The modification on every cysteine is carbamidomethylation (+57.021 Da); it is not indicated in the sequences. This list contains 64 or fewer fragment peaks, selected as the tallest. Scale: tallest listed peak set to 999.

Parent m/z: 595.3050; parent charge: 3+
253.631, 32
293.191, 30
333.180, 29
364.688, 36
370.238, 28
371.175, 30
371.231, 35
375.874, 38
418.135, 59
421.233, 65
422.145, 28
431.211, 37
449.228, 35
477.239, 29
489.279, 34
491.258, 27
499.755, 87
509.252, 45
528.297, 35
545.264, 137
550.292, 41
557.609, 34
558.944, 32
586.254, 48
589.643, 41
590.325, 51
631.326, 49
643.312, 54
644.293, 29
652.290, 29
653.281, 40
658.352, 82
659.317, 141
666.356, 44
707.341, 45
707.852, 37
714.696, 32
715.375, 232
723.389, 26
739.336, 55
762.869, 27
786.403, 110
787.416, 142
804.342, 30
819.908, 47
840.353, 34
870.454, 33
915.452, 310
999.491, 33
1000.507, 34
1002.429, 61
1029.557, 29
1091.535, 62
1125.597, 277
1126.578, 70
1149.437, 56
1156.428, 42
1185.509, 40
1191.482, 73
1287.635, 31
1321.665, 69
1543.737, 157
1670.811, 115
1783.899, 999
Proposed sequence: IKEQCPLEAGLHSSSK
How sure: 0.99
Next best: none
Elemental formula: C75H126N22O26S; Calculated monoisotopic mass: 1782.8934 Da; Error: -0.1 ppm; Explained intensity: 61%; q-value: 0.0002; Protein's organism: Homo sapiens; Order not fixed by the main ion series: K2-E3, P6-L7, H12-K16
What each peak is:
545.26,y5
658.35,y6
715.38,y7
786.40,y8
915.45,y9
1125.60,y11
643.31,y12++
707.34,y13++
1670.81,y15
557.61,y15+++
371.23,b3
659.32,b5
499.76,b8++
1126.58,b10
449.23,y9-H2O++
762.87,y14-H2O++
739.34,b6-NH3
631.33,a5
1783.90,precursor
371.18,int CPL
418.14,int EQC

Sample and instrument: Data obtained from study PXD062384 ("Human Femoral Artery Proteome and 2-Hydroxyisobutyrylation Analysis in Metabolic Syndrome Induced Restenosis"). Species: Homo sapiens. Proteins were proteolysed with trypsin. Note that the instrument was timsTOF Pro. Note that fragments of known charge are reported as if singly charged.